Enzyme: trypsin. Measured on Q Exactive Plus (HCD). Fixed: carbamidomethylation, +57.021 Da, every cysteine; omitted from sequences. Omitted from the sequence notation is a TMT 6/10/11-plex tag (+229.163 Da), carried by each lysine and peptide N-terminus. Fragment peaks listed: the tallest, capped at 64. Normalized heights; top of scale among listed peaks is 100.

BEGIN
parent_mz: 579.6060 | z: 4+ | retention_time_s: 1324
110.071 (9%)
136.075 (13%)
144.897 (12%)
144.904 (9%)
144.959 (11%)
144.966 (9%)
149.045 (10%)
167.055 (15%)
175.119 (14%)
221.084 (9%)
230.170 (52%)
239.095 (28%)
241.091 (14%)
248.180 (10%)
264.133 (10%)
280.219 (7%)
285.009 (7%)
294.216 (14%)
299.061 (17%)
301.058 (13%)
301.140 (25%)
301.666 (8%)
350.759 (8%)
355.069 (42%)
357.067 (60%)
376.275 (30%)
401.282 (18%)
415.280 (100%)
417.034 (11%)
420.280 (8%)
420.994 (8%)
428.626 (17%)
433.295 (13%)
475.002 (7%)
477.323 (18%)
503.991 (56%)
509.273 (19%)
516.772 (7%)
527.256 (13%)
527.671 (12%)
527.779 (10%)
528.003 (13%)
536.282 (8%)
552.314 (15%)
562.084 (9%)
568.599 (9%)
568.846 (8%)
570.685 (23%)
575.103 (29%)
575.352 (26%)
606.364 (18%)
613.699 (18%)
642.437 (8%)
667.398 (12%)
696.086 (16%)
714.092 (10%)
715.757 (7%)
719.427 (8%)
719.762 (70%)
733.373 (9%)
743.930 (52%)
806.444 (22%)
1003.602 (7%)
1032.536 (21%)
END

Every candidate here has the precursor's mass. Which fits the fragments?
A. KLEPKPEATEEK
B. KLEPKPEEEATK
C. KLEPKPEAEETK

Answer: C

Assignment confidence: 99%
Peak labels: tag ion (230.17), b(1)++ (294.22), b(2)++ (350.76), y(1) (376.28), b(3)++ (415.28), b(5)+++ (428.63), y(2) (477.32), b(7)+++ (503.99), y(7)++ (516.77), b(8)+++ (527.67), b(8)+++ iso1 (528.00), b(9)+++ (570.69), precursor-H2O++++ (575.10), precursor-NH3++++ (575.35), y(3) (606.36), b(10)+++ (613.70), b(5)++ (642.44), y(9)++ (743.93), y(5) (806.44), y(7) (1032.54)